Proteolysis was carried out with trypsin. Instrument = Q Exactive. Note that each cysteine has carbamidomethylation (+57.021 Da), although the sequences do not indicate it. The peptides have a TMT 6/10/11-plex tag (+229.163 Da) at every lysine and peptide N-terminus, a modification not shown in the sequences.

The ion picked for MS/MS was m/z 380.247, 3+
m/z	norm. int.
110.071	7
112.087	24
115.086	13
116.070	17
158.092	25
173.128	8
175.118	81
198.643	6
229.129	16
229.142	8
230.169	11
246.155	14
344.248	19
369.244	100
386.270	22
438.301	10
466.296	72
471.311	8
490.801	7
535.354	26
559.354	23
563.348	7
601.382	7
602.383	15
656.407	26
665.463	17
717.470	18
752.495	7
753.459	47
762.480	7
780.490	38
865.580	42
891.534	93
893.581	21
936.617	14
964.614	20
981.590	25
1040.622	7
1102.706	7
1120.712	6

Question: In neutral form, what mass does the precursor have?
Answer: Result 1137.719 Da; calc: (m/z − 1.00728) × 3.

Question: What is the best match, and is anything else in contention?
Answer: RPPLSLAR
Estimated confidence: confident, 99%

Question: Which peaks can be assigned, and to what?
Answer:
mz,ion
175.118,y1
246.155,y2
559.354,y5
656.407,y6
753.459,y7
386.270,b1
780.490,b5
893.581,b6
964.614,b7
158.092,y1-NH3
229.129,y2-NH3
466.296,b2-NH3
563.348,b3-NH3
762.480,b5-H2O
752.495,a5
865.580,a6
936.617,a7
112.087,imm. R-NH3
230.169,cleaved tag

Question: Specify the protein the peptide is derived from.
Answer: Large ribosomal subunit protein uL15/eL18 domain-containing protein (NEMVEDRAFT_v1g236404, A7RJH9), residues 58 to 65.

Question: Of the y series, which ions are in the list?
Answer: y1, y2, y5, y6 and y7.

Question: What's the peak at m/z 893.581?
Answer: Peak at m/z 893.581, assigned b6: the first 6 residues (RPPLSL), charge 1+.

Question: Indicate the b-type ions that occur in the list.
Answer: b1, b5, b6 and b7.